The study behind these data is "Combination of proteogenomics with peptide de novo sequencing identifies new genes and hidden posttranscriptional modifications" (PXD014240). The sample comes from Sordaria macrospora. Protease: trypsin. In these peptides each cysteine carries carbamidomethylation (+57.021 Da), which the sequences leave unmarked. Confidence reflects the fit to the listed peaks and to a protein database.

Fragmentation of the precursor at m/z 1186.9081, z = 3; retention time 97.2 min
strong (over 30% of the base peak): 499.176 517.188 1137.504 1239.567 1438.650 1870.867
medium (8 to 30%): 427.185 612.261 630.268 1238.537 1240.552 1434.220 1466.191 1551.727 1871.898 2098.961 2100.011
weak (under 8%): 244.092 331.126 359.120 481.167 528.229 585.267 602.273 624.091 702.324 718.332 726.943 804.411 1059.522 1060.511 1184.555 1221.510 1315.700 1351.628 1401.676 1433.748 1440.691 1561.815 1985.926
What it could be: {"DGGETGIPLTM(ox)SATILDGYVLSLTPNSHSYNYR": "very likely"}
Mods: oxidation on M11 | Molecular formula: C155H240N40O54S | Precursor mass error: +1.1 ppm | Explained intensity: 63% | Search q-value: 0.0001 | Source protein: Flavin-nucleotide-binding protein (SMACR_03861, A0A8S8ZK57) | Residues the ladder does not order: D1-E4, T5-G6, P8-L16, G18-V20, P25-H28, S29-R33
Explained peaks:
GGE internal	244.092
b4	359.120
b6-H2O	499.176
b6	517.188
a7	602.273
b7-H2O	612.261
b7	630.268
y5	702.324
y9	1137.504
y10-NH3	1221.510
y10	1238.537
y11	1351.628
y12	1438.650
y13	1551.727
y16	1870.867
y17	1985.926